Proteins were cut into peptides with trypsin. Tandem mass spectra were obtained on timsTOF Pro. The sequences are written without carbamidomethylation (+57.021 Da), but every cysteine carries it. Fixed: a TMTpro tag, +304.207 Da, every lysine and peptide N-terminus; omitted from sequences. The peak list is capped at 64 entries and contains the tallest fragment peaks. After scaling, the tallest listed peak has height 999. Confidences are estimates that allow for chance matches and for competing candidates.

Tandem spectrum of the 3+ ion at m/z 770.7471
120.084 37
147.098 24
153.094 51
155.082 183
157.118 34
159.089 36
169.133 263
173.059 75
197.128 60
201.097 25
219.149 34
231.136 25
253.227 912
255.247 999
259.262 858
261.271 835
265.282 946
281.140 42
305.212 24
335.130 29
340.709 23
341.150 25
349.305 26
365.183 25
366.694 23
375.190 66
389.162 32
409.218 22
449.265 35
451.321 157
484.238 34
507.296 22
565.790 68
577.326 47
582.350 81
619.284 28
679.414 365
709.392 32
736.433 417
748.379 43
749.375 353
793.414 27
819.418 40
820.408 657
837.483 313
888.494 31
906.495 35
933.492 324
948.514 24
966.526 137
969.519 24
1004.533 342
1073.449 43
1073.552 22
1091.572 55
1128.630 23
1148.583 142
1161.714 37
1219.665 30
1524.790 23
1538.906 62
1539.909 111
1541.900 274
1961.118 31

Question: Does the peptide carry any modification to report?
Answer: No modification to report.

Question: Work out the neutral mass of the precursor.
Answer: First m/z − 1.00728, then × 3: 2309.219 Da.

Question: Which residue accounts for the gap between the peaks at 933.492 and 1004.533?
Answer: Gap of 71.041 observed, consistent with residue mass 71.037 for alanine (A).

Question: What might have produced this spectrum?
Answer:
1. SGQGDALASGPVETGPMK (prob. 0.99)

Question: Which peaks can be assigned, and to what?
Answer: {"820.41": "b6", "736.43": "y4", "679.41": "y3", "749.38": "b5", "1004.53": "b8", "933.49": "b7", "837.48": "y5", "451.32": "y1", "1148.58": "b10", "966.53": "y6", "1091.57": "b9", "577.33": "b3", "449.27": "b2", "484.24": "internal PVETG", "1219.67": "y9", "305.21": "tag ion", "948.51": "y6-H2O", "1073.55": "b9-H2O"}

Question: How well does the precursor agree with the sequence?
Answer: Referenced to the computed m/z of 770.7467, the error is +0.5 ppm.

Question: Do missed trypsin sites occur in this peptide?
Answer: No, none.

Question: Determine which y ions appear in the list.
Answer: y1, y3, y4, y5, y6 and y9.